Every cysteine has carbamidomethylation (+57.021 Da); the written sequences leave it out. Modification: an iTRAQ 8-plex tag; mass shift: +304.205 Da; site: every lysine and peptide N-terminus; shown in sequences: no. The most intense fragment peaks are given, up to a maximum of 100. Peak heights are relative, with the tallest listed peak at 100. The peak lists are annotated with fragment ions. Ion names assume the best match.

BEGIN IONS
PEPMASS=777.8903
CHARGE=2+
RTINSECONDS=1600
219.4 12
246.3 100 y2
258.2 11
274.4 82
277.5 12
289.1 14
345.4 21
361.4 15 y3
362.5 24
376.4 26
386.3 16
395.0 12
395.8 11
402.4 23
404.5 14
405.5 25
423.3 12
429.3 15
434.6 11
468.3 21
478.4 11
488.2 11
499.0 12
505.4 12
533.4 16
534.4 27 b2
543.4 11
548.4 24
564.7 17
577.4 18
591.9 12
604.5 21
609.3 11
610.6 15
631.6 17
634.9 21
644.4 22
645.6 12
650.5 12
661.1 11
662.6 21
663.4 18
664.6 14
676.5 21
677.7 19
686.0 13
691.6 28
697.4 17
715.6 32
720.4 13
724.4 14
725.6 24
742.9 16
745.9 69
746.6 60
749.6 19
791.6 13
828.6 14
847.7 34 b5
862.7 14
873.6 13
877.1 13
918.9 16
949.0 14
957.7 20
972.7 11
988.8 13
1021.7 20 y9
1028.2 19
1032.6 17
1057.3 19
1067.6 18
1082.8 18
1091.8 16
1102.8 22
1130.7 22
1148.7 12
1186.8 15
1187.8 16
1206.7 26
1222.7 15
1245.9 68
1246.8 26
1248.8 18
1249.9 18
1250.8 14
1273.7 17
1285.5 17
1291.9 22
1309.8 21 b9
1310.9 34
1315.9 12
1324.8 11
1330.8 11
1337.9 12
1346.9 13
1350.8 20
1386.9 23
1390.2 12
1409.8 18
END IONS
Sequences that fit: {"TQELAAM[Oxidation]EDAR": "good, 90%"}
Modified residues: oxidation on M7
Formula: C56[13C]7H107N18[15N]O24S
Calculated mass: 1553.7662 Da
Error: -0.1 ppm
Cleavages seen: 4 of 10
Observed mass: 1553.766 Da
Residues the ladder does not order: T1-Q2, E3-A5, A6-E8, A10-R11

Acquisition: Organism of origin: Rattus rattus. The sample: material: INS-1E insulinoma cells; strain: INS-1E. The digest was prepared with trypsin. The measurements used LTQ Orbitrap Velos as the mass spectrometer and CID for fragmentation. The fragment scans are low resolution (about ±0.5 m/z).